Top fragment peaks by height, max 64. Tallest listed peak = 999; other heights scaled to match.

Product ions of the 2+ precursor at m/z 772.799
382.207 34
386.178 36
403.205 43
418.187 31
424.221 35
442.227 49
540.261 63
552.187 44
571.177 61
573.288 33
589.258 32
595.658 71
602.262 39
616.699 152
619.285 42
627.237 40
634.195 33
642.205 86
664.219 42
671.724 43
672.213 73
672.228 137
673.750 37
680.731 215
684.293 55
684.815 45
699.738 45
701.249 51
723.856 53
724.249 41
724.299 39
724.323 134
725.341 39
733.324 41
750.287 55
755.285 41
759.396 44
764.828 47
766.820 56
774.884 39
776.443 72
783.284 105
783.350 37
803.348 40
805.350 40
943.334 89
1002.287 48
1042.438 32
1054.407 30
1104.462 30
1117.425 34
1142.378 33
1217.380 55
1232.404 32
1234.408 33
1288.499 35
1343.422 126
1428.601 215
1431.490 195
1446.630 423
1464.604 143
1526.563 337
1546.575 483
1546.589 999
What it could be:
  LAQEC[+57.0215]C[+57.0215]Y[+79.9663]HNNR [99%]
Formula: C58H90N21O23PS2; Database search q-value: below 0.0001; Protein match: Integrator complex subunit 7 (INTS7, Q9NVH2); Observed mass: 1543.583 Da; Residues whose order the peaks leave open: N9-R11
Peak annotations: 403.21: y3, 540.26: y4, 783.28: y5, 943.33: y6, 552.19: y7^2, 1232.40: y8, 616.70: y8^2, 680.73: y9^2, 1431.49: y10, 442.23: b4, 602.26: b5, 1142.38: b8, 386.18: y3-NH3, 1343.42: y9-NH3, 671.72: y9-H2O^2, 672.21: y9-NH3^2, 424.22: b4-H2O

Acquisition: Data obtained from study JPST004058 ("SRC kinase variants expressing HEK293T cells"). Sample origin: Homo sapiens. Conditions of this sample: strain: HEK293T; material: cell lysate; extract: TiO2 phosphopeptide enrichment. Protein cleavage by trypsin.